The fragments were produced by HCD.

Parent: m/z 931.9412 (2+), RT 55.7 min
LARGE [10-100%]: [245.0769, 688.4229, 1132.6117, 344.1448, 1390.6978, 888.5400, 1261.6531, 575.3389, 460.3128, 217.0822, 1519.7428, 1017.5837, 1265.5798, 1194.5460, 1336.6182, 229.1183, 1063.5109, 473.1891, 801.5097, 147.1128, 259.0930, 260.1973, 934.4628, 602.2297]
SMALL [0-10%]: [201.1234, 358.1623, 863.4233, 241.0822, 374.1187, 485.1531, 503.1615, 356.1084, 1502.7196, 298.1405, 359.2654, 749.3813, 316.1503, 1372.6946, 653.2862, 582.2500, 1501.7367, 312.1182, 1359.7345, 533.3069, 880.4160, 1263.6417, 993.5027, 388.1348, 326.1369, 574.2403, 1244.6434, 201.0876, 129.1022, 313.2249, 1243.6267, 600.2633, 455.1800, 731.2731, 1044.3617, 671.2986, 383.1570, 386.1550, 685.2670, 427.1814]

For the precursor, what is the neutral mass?
That works out to 1861.868 Da: (m/z − 1.00728) × 2.

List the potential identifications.
DEVEEEDESILDTVIK (99%)

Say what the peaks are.
- 245.08: b2
- 688.42: y6
- 1132.61: y10
- 344.14: b3
- 1390.70: y12
- 888.54: y8
- 1261.65: y11
- 575.34: y5
- 460.31: y4
- 217.08: a2
- 1519.74: y13
- 1017.58: y9
- 229.12: internal EV
- 473.19: b4
- 801.51: y7
- 147.11: y1
- 259.09: internal EE
- 260.20: y2
- 602.23: b5
- 201.12: internal SI
- 358.16: internal EVE
- 241.08: internal EE-H2O
- 374.12: internal EED
- 503.16: internal EEED
- 356.11: internal EED-H2O
- 1502.72: y13-NH3
- 359.27: y3
- 316.15: a3
- 1372.69: y12-H2O
- 1501.74: y13-H2O
- 388.13: internal EEE
- 326.14: b3-H2O
- 129.10: y1-H2O
- 455.18: b4-H2O
- 731.27: b6
- 1044.36: b9-H2O

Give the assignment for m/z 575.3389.
Peak at m/z 575.3389, assigned y5: the last 5 residues (DTVIK), charge 1+.

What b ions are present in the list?
b2, b3, b4, b5 and b6.

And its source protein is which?
Complexin-1 (CPLX1, O14810), residues 107 to 122.